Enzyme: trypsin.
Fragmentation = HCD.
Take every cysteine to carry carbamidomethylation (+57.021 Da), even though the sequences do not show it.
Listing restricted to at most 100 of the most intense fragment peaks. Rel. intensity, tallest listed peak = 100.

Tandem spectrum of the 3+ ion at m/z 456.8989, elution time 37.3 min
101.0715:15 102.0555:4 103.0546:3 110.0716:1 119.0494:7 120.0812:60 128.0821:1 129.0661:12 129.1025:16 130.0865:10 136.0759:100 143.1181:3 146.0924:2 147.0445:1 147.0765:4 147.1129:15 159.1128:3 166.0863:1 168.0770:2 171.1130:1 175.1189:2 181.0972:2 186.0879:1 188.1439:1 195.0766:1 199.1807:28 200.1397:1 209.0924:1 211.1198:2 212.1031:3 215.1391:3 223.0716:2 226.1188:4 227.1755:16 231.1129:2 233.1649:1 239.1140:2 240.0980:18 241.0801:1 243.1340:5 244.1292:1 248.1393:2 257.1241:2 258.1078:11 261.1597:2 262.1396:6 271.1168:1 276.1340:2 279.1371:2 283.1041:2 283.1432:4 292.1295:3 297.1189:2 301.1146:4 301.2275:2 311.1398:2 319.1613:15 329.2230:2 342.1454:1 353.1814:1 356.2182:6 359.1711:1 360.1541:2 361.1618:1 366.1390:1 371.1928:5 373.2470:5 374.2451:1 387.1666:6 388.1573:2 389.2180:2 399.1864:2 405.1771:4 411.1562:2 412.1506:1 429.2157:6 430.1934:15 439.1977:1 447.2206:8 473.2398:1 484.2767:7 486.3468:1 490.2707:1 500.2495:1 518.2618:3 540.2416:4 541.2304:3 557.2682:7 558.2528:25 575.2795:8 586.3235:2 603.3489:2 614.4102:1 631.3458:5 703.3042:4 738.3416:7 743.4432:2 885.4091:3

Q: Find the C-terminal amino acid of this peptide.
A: Lysine (K).

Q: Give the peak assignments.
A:
ion	m/z
y1	147.1129
y2	262.1396
y3	319.1613
y4	447.2206
y5	575.2795
y6	738.3416
y7	885.4091
b2	227.1755
b3	356.2182
b4	484.2767
b5	631.3458
y1-H2O	129.1025
y1-NH3	130.0865
y2-H2O	244.1292
y4-NH3	430.1934
y5-H2O	557.2682
y5-NH3	558.2528
y5-H2O 2+	279.1371
y6-NH3 2+	361.1618
a2	199.1807
a5	603.3489
internal QG	186.0879
internal IE-CO	215.1391
internal EQ-H2O	240.0980
internal IE	243.1340
internal QF-CO	248.1393
internal QQ	257.1241
internal EQ	258.1078
internal QF	276.1340
internal FY-CO	283.1432
internal YQ	292.1295
internal QGD	301.1146
internal FY	311.1398
internal IEQ-H2O	353.1814
internal IEQ	371.1928
internal EQF-H2O	387.1666
internal EQF	405.1771
internal QFY	439.1977
internal IEQF	518.2618
immonium Q	101.0715
immonium E	102.0555
immonium F	120.0812
immonium Y	136.0759

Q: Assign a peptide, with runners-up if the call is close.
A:
  LIEQFYQQGDK	0.99

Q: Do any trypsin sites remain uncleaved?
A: No site was missed.